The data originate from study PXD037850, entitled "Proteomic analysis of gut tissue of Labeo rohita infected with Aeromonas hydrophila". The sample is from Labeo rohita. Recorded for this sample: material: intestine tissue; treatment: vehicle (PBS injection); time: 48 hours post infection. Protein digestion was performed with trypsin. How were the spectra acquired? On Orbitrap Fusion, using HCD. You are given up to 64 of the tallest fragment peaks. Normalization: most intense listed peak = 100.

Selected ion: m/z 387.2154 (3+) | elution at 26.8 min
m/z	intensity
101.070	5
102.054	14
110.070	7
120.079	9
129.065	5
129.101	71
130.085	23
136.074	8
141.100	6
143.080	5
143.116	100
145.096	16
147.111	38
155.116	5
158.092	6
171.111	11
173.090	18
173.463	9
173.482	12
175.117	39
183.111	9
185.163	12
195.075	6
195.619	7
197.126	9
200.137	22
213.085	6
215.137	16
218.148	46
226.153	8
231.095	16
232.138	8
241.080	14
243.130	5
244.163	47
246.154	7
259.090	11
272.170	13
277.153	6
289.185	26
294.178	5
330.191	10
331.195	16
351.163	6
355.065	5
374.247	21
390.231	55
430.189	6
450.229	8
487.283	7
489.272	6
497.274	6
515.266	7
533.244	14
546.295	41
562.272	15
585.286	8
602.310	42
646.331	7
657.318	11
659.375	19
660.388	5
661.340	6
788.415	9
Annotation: 102.05 = E immonium; 129.10 = y1-H2O; 130.09 = y1-NH3; 145.10 = y3(2+); 147.11 = y1; 195.62 = y4(2+); 200.14 = a2; 218.15 = y2; 289.19 = y3; 390.23 = y4; 430.19 = int(KEDG); 657.32 = b6
Likeliest peptide: NLKEDGITAAK (secure)
Formula: C49H86N14O18; Calculated mass: 1158.6245 Da; Precursor error: -0.1 ppm; Precursor neutral mass: 1158.624 Da; Stretches of unproven order: N1-G6